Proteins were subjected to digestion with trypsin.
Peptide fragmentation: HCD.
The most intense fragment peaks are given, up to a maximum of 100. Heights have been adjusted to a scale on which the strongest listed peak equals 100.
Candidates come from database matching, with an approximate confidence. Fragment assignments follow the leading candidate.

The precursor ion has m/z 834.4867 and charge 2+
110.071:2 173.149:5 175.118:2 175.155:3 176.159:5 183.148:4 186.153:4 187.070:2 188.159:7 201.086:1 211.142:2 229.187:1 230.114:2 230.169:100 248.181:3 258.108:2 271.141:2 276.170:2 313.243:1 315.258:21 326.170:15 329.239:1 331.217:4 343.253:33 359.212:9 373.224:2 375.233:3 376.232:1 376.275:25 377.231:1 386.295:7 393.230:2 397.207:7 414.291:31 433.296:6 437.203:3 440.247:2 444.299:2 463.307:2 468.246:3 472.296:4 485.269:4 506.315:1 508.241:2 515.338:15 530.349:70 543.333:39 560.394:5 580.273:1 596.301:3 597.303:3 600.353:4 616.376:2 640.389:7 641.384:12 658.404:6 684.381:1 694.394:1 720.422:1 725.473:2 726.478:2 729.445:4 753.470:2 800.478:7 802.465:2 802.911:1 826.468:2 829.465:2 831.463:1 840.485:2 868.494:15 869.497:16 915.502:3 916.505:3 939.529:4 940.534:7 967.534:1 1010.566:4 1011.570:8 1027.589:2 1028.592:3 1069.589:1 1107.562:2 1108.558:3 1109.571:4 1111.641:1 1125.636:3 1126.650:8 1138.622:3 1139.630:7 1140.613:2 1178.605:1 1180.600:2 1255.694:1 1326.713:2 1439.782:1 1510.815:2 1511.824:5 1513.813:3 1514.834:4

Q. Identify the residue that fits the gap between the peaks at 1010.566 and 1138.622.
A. Gap 128.056: glutamine (Q), residue mass 128.059.

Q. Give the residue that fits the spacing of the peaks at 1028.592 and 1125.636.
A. The gap amounts to 97.044; the matching residue is proline (P) at residue mass 97.053.

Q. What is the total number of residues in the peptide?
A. 12 residues in total.

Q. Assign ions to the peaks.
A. 376.275 is y1 +K(+229.16); 433.296 is y2 +G; 530.349 is y3 +P; 658.404 is y4 +Q; 729.445 is y5 +A; 800.478 is y6 +A; 915.502 is y7 +D; 1028.592 is y8 +L; 1125.636 is y9 +P; 343.253 is b1 +(+229.16)-L; 414.291 is b2 +A; 543.333 is b3 +E; 640.389 is b4 +P; 753.470 is b5 +L; 868.494 is b6 +D; 939.529 is b7 +A; 1010.566 is b8 +A; 1138.622 is b9 +Q; 641.384 is y4-NH3; 1011.570 is y8-NH3; 315.258 is a1; 386.295 is a2; 515.338 is a3; 725.473 is a5; 183.148 is internal PL-CO; 187.070 is internal DA; 201.086 is internal AE; 211.142 is internal PL; 258.108 is internal DAA; 271.141 is internal AAQ; 326.170 is internal PLD; 397.207 is internal PLDA; 468.246 is internal PLDAA; 596.301 is internal PLDAAQ; 230.169 is tag ion; 869.497 is b6 M+1; 916.505 is y7 M+1

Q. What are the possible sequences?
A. (+229.16)-LAEPLDAAQPGK(+229.16) - confident, 99%

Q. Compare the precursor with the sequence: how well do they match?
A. Expected m/z 834.4903; deviation -4.3 ppm.

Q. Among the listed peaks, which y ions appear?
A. y1, y2, y3, y4, y5, y6, y7, y8 and y9.